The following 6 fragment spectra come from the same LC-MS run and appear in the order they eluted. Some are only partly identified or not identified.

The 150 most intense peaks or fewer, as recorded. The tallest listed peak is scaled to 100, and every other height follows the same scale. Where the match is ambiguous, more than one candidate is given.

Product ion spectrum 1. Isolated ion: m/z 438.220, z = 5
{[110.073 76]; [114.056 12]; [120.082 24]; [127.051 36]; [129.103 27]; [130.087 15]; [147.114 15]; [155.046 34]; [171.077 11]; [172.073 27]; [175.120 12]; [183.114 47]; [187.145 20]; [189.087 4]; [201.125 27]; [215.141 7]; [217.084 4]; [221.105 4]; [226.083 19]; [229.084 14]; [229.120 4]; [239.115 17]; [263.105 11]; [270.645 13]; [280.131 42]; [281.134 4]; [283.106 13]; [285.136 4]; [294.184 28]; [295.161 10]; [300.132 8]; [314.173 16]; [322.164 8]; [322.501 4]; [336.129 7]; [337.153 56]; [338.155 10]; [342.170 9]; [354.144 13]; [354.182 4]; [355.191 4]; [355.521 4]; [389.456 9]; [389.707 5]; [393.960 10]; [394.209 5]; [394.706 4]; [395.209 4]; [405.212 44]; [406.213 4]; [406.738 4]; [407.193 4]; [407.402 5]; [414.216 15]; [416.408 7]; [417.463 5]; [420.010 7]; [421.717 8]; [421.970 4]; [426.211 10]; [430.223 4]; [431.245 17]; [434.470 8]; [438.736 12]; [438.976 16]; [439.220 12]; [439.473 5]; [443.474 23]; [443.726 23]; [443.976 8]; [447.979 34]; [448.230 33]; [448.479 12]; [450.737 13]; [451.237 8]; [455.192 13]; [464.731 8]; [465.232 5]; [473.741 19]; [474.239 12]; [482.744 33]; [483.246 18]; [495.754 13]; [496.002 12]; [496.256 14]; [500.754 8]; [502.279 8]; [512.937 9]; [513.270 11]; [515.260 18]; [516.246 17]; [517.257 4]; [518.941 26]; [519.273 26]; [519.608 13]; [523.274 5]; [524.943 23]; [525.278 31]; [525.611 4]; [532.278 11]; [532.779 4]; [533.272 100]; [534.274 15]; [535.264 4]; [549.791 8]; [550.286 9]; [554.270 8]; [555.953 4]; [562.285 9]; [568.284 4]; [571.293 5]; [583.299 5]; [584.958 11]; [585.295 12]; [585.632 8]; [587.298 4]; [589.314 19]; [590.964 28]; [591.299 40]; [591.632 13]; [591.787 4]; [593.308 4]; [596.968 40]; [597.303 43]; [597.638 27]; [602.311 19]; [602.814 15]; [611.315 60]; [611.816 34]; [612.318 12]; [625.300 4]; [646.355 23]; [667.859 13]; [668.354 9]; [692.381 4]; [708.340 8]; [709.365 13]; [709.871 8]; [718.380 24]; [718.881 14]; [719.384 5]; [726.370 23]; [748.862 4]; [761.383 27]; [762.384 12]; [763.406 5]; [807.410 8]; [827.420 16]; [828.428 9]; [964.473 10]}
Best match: GNQVSEHTLGTVHTHSAHFK
Chance of being right: 0.90
Not ruled out: none
Formula: C94H143N31O30; Protein match: Amine oxidase [copper-containing] 3 (AOC3, Q16853); Observed mass: 2186.064 Da
Annotated peaks:
m/z 147.114: y1
m/z 294.184: y2
m/z 431.245: y3
m/z 502.279: y4
m/z 589.314: y5
m/z 295.161: y5++
m/z 726.370: y6
m/z 827.420: y7
m/z 414.216: y7++
m/z 964.473: y8
m/z 482.744: y8++
m/z 322.164: y8+++
m/z 532.278: y9++
m/z 355.191: y9+++
m/z 611.315: y11++
m/z 667.859: y12++
m/z 718.380: y13++
m/z 524.943: y14+++
m/z 596.968: y16+++
m/z 172.073: b2
m/z 300.132: b3
m/z 129.103: y1-H2O
m/z 130.087: y1-NH3
m/z 405.212: y7-H2O++
m/z 473.741: y8-H2O++
m/z 523.274: y9-H2O++
m/z 602.311: y11-H2O++
m/z 709.365: y13-H2O++
m/z 155.046: b2-NH3
m/z 283.106: b3-NH3
m/z 354.144: internal-SEH
m/z 395.209: internal-GTVH
m/z 455.192: internal-SEHT
m/z 110.073: H immonium
m/z 120.082: F immonium
m/z 322.501: y8+++ 13C
m/z 474.239: y8-H2O++ 13C
m/z 483.246: y8++ 13C
m/z 525.278: y14+++ 13C
m/z 525.611: y14+++ 13C2
m/z 532.779: y9++ 13C
m/z 597.303: y16+++ 13C
m/z 597.638: y16+++ 13C2
m/z 602.814: y11-H2O++ 13C
m/z 611.816: y11++ 13C
m/z 612.318: y11++ 13C2
m/z 709.871: y13-H2O++ 13C
m/z 718.881: y13++ 13C
m/z 719.384: y13++ 13C2
m/z 828.428: y7 13C

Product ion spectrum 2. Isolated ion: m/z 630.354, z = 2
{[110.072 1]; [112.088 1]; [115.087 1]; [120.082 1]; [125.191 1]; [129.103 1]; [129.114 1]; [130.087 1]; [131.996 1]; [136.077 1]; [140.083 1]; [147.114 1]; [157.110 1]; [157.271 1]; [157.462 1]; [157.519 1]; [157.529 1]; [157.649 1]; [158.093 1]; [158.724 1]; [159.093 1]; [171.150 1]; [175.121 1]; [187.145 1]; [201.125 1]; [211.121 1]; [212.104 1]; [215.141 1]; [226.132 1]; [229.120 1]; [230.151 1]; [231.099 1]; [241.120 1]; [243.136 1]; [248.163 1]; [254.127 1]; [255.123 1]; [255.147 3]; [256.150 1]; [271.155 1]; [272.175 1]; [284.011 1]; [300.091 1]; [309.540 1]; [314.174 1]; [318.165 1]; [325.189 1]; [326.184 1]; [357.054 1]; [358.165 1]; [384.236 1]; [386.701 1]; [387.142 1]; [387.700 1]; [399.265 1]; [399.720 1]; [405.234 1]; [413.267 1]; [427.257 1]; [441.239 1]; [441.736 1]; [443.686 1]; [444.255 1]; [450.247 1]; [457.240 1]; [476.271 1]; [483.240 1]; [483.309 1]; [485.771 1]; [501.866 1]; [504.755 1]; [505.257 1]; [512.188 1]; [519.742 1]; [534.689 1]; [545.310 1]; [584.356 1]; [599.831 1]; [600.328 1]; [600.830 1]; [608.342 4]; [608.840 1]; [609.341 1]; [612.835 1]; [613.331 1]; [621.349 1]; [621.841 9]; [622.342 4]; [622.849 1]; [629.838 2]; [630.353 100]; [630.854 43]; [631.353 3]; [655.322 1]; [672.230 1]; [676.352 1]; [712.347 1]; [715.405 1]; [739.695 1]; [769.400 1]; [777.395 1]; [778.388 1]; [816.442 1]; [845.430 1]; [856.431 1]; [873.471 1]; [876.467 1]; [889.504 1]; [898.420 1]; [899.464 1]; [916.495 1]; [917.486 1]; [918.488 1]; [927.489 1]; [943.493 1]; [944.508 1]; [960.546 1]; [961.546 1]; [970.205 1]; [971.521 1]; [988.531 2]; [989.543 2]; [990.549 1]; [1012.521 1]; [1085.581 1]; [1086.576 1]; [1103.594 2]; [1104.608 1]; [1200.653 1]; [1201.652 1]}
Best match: RNLVTMTTAPR
Chance of being right: 0.99
Not ruled out: none
Formula: C52H94N18O16S; Protein match: Amine oxidase [copper-containing] 3 (AOC3, Q16853); Observed mass: 1258.693 Da
Annotated peaks:
m/z 175.121: y1
m/z 272.175: y2
m/z 444.255: y4
m/z 545.310: y5
m/z 676.352: y6
m/z 777.395: y7
m/z 876.467: y8
m/z 1103.594: y10
m/z 271.155: b2
m/z 384.236: b3
m/z 483.309: b4
m/z 584.356: b5
m/z 715.405: b6
m/z 816.442: b7
m/z 917.486: b8
m/z 988.531: b9
m/z 1085.581: b10
m/z 157.110: y1-H2O
m/z 158.093: y1-NH3
m/z 255.147: y2-NH3
m/z 326.184: y3-NH3
m/z 971.521: y9-H2O
m/z 1086.576: y10-NH3
m/z 254.127: b2-NH3
m/z 399.720: b7-H2O++
m/z 899.464: b8-H2O
m/z 450.247: b8-H2O++
m/z 485.771: b9-H2O++
m/z 129.114: a1
m/z 889.504: a8
m/z 621.349: parent-H2O++
m/z 621.841: parent-NH3++
m/z 630.353: parent++
m/z 201.125: internal-VT
m/z 112.088: R-NH3 immonium
m/z 256.150: y2-NH3 13C
m/z 622.342: parent-NH3++ 13C
m/z 622.849: parent-NH3++ 13C2
m/z 630.854: parent++ 13C
m/z 631.353: parent++ 13C2
m/z 918.488: b8 13C

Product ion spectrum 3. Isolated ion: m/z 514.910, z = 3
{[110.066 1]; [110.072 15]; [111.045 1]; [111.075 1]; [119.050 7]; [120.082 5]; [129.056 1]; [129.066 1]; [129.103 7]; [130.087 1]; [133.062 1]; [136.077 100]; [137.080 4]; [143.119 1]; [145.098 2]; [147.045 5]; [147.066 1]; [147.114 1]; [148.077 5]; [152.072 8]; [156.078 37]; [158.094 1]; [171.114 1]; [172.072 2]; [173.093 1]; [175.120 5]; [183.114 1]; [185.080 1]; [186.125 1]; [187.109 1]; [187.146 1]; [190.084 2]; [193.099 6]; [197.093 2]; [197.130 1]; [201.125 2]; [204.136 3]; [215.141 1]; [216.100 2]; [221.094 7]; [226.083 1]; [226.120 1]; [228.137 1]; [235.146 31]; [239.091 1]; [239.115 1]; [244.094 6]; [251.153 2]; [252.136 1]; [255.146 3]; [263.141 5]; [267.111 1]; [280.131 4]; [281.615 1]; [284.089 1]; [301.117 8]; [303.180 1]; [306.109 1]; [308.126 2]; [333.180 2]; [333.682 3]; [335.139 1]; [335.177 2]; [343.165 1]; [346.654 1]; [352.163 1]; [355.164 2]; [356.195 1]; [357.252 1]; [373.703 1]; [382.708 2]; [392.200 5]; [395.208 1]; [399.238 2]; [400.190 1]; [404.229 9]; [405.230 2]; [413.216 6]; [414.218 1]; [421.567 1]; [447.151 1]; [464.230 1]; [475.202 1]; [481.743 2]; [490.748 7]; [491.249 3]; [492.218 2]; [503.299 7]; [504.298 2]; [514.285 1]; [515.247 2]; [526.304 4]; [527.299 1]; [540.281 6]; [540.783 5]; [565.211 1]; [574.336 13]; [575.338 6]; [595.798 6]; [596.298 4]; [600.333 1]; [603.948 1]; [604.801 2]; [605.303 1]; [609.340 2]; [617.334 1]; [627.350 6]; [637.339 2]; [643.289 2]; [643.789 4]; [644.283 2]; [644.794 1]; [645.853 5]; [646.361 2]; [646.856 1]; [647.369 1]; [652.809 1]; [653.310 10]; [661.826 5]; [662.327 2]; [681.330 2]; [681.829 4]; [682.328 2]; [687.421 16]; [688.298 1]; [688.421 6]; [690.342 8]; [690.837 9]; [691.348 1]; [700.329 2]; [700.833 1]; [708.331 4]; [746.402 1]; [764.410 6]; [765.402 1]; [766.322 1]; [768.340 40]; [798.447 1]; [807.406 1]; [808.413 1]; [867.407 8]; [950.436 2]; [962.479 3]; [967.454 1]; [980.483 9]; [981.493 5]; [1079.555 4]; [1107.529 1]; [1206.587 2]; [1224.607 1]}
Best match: YGNQ(+0.98)VSEHTLGTVH
Chance of being right: 0.75
Not ruled out: YGN(+0.98)QVSEHTLGTVH (0.15)
Protein match: Amine oxidase [copper-containing] 3 (AOC3, Q16853); Observed mass: 1541.708 Da
Annotated peaks under the best match:
m/z 156.078: y1
m/z 255.146: y2
m/z 356.195: y3
m/z 413.216: y4
m/z 526.304: y5
m/z 627.350: y6
m/z 764.410: y7
m/z 382.708: y7++
m/z 980.483: y9
m/z 490.748: y9++
m/z 1079.555: y10
m/z 540.281: y10++
m/z 604.801: y11++
m/z 661.826: y12++
m/z 690.342: y13++
m/z 221.094: b2
m/z 335.139: b3
m/z 395.208: y4-H2O
m/z 609.340: y6-H2O
m/z 746.402: y7-H2O
m/z 373.703: y7-H2O++
m/z 962.479: y9-H2O
m/z 481.743: y9-H2O++
m/z 595.798: y11-H2O++
m/z 652.809: y12-H2O++
m/z 653.310: y12-NH3++
m/z 681.330: y13-H2O++
m/z 681.829: y13-NH3++
m/z 447.151: b4-NH3
m/z 193.099: a2
m/z 143.119: internal-LG-CO
m/z 171.114: internal-LG
m/z 172.072: internal-GN
m/z 183.114: internal-TV-H2O
m/z 187.109: internal-VS
m/z 187.146: internal-TL-CO
m/z 197.130: internal-TL-H2O
m/z 201.125: internal-TV
m/z 215.141: internal-TL
m/z 216.100: internal-NQ(+0.98)-CO
m/z 239.115: internal-HT
m/z 244.094: internal-NQ(+0.98)
m/z 267.111: internal-EH
m/z 301.117: internal-GNQ(+0.98)
m/z 343.165: internal-NQ(+0.98)V
m/z 110.072: H immonium
m/z 136.077: Y immonium
m/z 111.075: H immonium 13C
m/z 137.080: Y immonium 13C
m/z 414.218: y4 13C
m/z 491.249: y9++ 13C
m/z 540.783: y10++ 13C
m/z 596.298: y11-H2O++ 13C
m/z 605.303: y11++ 13C
m/z 662.327: y12++ 13C
m/z 682.328: y13-NH3++ 13C
m/z 981.493: y9 13C

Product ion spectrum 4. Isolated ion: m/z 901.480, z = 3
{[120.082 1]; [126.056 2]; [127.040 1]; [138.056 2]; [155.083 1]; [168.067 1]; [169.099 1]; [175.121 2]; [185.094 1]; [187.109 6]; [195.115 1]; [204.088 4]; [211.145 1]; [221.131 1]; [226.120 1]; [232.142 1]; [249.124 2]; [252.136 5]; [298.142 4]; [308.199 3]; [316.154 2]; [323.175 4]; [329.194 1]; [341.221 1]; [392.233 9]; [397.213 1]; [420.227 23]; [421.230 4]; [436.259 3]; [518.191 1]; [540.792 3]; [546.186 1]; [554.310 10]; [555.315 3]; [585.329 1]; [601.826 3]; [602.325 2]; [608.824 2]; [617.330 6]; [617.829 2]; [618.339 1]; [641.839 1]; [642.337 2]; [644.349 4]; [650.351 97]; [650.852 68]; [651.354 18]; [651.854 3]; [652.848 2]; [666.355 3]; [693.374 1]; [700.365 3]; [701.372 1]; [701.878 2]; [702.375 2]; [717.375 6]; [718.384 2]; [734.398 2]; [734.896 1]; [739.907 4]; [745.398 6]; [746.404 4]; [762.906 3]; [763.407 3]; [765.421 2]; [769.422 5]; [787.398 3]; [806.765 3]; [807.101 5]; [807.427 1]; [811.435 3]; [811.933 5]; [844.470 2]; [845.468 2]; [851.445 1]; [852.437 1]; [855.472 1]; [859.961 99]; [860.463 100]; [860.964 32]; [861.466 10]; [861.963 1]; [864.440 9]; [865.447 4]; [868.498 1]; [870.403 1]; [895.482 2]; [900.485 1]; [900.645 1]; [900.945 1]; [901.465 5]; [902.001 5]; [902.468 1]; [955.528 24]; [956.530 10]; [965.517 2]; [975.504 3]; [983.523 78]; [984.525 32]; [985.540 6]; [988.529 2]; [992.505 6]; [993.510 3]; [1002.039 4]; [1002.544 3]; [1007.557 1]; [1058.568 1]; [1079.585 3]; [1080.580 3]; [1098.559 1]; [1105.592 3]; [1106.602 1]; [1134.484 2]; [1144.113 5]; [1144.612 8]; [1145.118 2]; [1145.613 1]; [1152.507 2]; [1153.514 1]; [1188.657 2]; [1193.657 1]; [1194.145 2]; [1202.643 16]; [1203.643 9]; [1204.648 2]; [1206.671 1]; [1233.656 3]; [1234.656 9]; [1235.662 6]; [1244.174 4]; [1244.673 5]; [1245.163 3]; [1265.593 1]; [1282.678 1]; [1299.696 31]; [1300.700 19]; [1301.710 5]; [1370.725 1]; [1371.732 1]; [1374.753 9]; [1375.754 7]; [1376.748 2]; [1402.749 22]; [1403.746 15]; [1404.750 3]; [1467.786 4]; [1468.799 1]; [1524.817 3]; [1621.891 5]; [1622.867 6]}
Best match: (+42.01)-GSWSLKSPVPPGPAPPLQFYPQGPR
Chance of being right: 0.99
Not ruled out: none
Formula: C128H188N32O33; Protein match: Amine oxidase [copper-containing] 3 (AOC3, Q16853); Observed mass: 2701.418 Da
Annotated peaks:
m/z 175.121: y1
m/z 329.194: y3
m/z 554.310: y5
m/z 717.375: y6
m/z 864.440: y7
m/z 992.505: y8
m/z 1105.592: y9
m/z 1202.643: y10
m/z 601.826: y10++
m/z 1299.696: y11
m/z 650.351: y11++
m/z 1370.725: y12
m/z 1467.786: y13
m/z 734.398: y13++
m/z 1524.817: y14
m/z 762.906: y14++
m/z 811.435: y15++
m/z 859.961: y16++
m/z 702.375: b14++
m/z 1282.678: y11-NH3
m/z 641.839: y11-NH3++
m/z 851.445: y16-NH3++
m/z 693.374: b14-H2O++
m/z 895.482: parent-H2O+++
m/z 155.083: internal-PG
m/z 169.099: internal-PA
m/z 185.094: internal-SP
m/z 195.115: internal-PP
m/z 211.145: internal-PL
m/z 226.120: internal-PQ
m/z 252.136: internal-PPG
m/z 308.199: internal-PPL
m/z 323.175: internal-PGPA
m/z 420.227: internal-PPGPA
m/z 436.259: internal-PPLQ
m/z 120.082: F immonium
m/z 421.230: internal-PPGPA 13C
m/z 555.315: y5 13C
m/z 602.325: y10++ 13C
m/z 650.852: y11++ 13C
m/z 651.354: y11++ 13C2
m/z 651.854: y11++ 13C3
m/z 718.384: y6 13C
m/z 734.896: y13++ 13C
m/z 763.407: y14++ 13C
m/z 811.933: y15++ 13C
m/z 860.463: y16++ 13C
m/z 860.964: y16++ 13C2
m/z 861.466: y16++ 13C3
m/z 865.447: y7 13C
m/z 993.510: y8 13C
m/z 1106.602: y9 13C
m/z 1203.643: y10 13C
m/z 1204.648: y10 13C2
m/z 1300.700: y11 13C
m/z 1301.710: y11 13C2
m/z 1371.732: y12 13C
m/z 1468.799: y13 13C

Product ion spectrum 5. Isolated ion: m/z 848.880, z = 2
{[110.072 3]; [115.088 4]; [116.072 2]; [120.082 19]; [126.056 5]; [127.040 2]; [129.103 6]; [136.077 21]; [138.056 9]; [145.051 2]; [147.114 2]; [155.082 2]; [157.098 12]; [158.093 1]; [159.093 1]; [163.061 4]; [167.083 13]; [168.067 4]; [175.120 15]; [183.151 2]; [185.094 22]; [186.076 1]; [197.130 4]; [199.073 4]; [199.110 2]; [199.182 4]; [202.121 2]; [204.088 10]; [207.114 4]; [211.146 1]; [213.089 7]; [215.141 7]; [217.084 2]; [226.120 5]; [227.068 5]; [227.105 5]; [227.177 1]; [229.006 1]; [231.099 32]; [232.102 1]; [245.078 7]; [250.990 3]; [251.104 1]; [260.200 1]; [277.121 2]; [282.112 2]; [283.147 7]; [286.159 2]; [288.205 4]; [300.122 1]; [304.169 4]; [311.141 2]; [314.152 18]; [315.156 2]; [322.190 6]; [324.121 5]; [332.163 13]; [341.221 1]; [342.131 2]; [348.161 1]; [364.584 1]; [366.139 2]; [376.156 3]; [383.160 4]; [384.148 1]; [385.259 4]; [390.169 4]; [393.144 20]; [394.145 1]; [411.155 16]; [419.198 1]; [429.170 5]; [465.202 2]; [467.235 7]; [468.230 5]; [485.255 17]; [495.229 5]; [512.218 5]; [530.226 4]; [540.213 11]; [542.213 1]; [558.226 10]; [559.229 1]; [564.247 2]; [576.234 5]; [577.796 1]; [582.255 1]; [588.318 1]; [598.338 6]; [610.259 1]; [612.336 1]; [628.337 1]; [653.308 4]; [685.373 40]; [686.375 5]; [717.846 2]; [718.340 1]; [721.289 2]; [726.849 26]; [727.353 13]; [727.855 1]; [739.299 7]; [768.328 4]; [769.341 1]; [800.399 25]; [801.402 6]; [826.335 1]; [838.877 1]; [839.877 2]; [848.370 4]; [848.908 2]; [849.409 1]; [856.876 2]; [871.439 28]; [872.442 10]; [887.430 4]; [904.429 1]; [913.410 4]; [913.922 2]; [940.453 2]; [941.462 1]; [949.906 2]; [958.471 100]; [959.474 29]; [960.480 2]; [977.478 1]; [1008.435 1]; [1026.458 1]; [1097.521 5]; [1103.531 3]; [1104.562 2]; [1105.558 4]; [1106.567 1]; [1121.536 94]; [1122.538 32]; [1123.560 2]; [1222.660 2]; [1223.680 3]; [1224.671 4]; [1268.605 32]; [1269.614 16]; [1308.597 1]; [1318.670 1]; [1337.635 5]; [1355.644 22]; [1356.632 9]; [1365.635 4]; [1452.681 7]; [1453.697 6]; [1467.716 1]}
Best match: EDPSFYSADSIYFR
Chance of being right: 0.90
Not ruled out: none
Formula: C78H105N17O26; Protein match: Amine oxidase [copper-containing] 3 (AOC3, Q16853); Observed mass: 1695.745 Da
Annotated peaks:
m/z 175.120: y1
m/z 322.190: y2
m/z 485.255: y3
m/z 598.338: y4
m/z 685.373: y5
m/z 800.399: y6
m/z 871.439: y7
m/z 958.471: y8
m/z 1121.536: y9
m/z 1268.605: y10
m/z 1355.644: y11
m/z 1452.681: y12
m/z 726.849: y12++
m/z 245.078: b2
m/z 342.131: b3
m/z 429.170: b4
m/z 576.234: b5
m/z 739.299: b6
m/z 826.335: b7
m/z 158.093: y1-NH3
m/z 468.230: y3-NH3
m/z 940.453: y8-H2O
m/z 1103.531: y9-H2O
m/z 1337.635: y11-H2O
m/z 717.846: y12-H2O++
m/z 227.068: b2-H2O
m/z 324.121: b3-H2O
m/z 411.155: b4-H2O
m/z 558.226: b5-H2O
m/z 721.289: b6-H2O
m/z 217.084: a2
m/z 839.877: parent-H2O++
m/z 157.098: internal-PS-CO
m/z 167.083: internal-PS-H2O
m/z 185.094: internal-PS
m/z 213.089: internal-DP
m/z 251.104: internal-YS
m/z 282.112: internal-DPS-H2O
m/z 283.147: internal-FY-CO
m/z 300.122: internal-DPS
m/z 311.141: internal-FY
m/z 314.152: internal-PSF-H2O
m/z 332.163: internal-PSF
m/z 495.229: internal-PSFY
m/z 120.082: F immonium
m/z 136.077: Y immonium
m/z 315.156: internal-PSF-H2O 13C
m/z 559.229: b5-H2O 13C
m/z 686.375: y5 13C
m/z 727.353: y12++ 13C
m/z 727.855: y12++ 13C2
m/z 801.402: y6 13C
m/z 872.442: y7 13C
m/z 941.462: y8-H2O 13C
m/z 959.474: y8 13C
m/z 960.480: y8 13C2
m/z 1122.538: y9 13C
m/z 1269.614: y10 13C

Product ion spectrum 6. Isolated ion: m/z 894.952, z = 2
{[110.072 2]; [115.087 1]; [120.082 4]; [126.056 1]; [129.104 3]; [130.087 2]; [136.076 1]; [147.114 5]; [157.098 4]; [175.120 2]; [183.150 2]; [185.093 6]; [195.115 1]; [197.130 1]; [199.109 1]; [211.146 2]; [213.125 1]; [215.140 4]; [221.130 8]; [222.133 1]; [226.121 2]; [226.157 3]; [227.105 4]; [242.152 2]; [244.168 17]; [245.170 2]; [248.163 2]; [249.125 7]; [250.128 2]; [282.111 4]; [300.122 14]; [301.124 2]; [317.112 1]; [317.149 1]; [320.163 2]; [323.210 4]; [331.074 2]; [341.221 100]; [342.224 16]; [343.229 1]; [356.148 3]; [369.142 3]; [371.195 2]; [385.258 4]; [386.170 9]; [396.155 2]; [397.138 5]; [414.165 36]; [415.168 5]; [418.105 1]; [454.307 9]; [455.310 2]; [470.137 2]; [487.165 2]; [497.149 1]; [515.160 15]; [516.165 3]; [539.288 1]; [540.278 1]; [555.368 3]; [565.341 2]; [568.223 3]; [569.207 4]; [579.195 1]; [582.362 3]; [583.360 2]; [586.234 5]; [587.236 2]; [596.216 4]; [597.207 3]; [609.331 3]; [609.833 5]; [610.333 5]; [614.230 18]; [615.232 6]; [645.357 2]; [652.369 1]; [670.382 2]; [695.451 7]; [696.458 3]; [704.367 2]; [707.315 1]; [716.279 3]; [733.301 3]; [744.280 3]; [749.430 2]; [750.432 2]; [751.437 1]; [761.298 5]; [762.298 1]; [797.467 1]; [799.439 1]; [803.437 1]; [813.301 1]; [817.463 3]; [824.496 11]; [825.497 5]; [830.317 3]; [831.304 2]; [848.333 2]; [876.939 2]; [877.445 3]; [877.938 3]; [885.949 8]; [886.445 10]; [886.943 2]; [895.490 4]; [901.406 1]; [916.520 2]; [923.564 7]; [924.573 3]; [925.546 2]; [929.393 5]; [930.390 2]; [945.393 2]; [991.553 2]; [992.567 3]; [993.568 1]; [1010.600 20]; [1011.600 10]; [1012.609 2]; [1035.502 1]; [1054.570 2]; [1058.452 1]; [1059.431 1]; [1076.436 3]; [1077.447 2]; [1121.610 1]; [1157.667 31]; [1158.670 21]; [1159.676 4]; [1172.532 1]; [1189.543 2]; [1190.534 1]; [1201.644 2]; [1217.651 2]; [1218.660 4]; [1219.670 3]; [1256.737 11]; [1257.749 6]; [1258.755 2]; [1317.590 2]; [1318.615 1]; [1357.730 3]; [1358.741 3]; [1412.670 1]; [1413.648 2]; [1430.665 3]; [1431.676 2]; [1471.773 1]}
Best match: (+42.01)-SDNC(+57.02)IFSVELQLPPK
Chance of being right: 0.99
Not ruled out: none
Formula: C79H125N19O26S; Protein match: Amine oxidase [copper-containing] 2 (AOC2, O75106); Observed mass: 1787.889 Da
Annotated peaks:
m/z 147.114: y1
m/z 244.168: y2
m/z 341.221: y3
m/z 454.307: y4
m/z 582.362: y5
m/z 695.451: y6
m/z 824.496: y7
m/z 923.564: y8
m/z 1010.600: y9
m/z 1157.667: y10
m/z 129.104: y1-H2O
m/z 130.087: y1-NH3
m/z 226.157: y2-H2O
m/z 323.210: y3-H2O
m/z 565.341: y5-NH3
m/z 614.230: b5-H2O
m/z 761.298: b6-H2O
m/z 848.333: b7-H2O
m/z 1076.436: b9-H2O
m/z 1317.590: b11-H2O
m/z 1430.665: b12-H2O
m/z 885.949: parent-H2O++
m/z 886.445: parent-NH3++
m/z 183.150: internal-LP-CO
m/z 195.115: internal-PP
m/z 211.146: internal-LP
m/z 242.152: internal-LQ
m/z 371.195: internal-ELQ
m/z 120.082: F immonium
m/z 245.170: y2 13C
m/z 342.224: y3 13C
m/z 343.229: y3 13C2
m/z 455.310: y4 13C
m/z 615.232: b5-H2O 13C
m/z 696.458: y6 13C
m/z 762.298: b6-H2O 13C
m/z 825.497: y7 13C
m/z 886.943: parent-NH3++ 13C
m/z 924.573: y8 13C
m/z 1011.600: y9 13C
m/z 1012.609: y9 13C2
m/z 1077.447: b9-H2O 13C
m/z 1158.670: y10 13C
m/z 1159.676: y10 13C2
m/z 1431.676: b12-H2O 13C

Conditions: The sample material stems from Homo sapiens. Fragmentation type: HCD.